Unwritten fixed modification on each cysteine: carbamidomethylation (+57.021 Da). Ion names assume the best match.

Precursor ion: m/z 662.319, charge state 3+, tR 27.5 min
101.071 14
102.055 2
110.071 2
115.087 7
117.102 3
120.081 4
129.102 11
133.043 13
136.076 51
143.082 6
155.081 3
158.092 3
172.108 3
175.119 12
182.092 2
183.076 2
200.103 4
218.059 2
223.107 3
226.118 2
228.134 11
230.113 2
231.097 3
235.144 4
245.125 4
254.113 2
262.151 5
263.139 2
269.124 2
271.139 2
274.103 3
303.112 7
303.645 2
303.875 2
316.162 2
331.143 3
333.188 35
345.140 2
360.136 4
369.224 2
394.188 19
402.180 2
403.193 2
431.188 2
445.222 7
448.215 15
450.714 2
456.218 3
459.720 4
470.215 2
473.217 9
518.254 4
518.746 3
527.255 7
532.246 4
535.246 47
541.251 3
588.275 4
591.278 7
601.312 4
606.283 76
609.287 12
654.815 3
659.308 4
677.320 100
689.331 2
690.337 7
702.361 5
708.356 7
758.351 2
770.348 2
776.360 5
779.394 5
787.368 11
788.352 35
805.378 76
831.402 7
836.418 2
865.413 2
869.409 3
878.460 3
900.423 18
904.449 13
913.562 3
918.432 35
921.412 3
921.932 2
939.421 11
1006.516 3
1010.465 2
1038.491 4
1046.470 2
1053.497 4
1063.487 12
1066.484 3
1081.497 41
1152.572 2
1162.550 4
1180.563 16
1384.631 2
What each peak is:
101.071,immonium Q
102.055,immonium E
115.087,a2
133.043,immonium C(cam)
136.076,immonium Y
143.082,b2
158.092,y1-NH3
172.108,internal-QA-CO
175.119,y1
200.103,internal-QA
218.059,internal-CG
228.134,internal-VQ
230.113,internal-AAS
231.097,internal-TE
235.144,internal-YV-CO
245.125,y2-NH3
262.151,y2
263.139,internal-YV
271.139,internal-QAA
274.103,internal-ASD
303.112,b3
303.645,y6++
316.162,y3-NH3
331.143,internal-CGL
333.188,y3
345.140,internal-AASD
360.136,b4
394.188,y8-H2O++
402.180,internal-ACGL
403.193,y8++
431.188,y4-NH3
445.222,a5
448.215,y4
450.714,b9-H2O++
459.720,b9++
473.217,b5
532.246,b10-H2O++
535.246,y5
541.251,b10++
588.275,y6-H2O
601.312,b6
606.283,y6
654.815,b12++
659.308,y7-H2O
677.320,y7
690.337,b13++
702.361,b7
787.368,y8-H2O
788.352,y8-NH3
805.378,y8
831.402,b8
900.423,b9-H2O
904.449,y9
918.432,b9
921.932,y17++
1053.497,a10
1063.487,b10-H2O
1081.497,b10
1152.572,a11
1162.550,b11-H2O
1180.563,b11
1384.631,y13
Best hit: AACGLKTESYVQAASDASR 99%
Modified residues: only the fixed ones | Explained intensity: 85% | Cleavages seen: 17 of 18 | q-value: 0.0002 | Source protein: Protein unc-45 homolog B (UNC45B, Q8IWX7) | Organism: Homo sapiens | Observed mass: 1983.935 Da | Residues whose order the peaks leave open: none

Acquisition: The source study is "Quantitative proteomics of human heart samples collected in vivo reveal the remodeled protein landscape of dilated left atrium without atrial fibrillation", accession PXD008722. Species of origin: Homo sapiens. Sample conditions: material: right atrium biopsy; clinical group: mitral valve regurgitation; fraction: 7. The sample was digested using trypsin. The peptide ions were fragmented by HCD; the mass spectrometer was Q Exactive.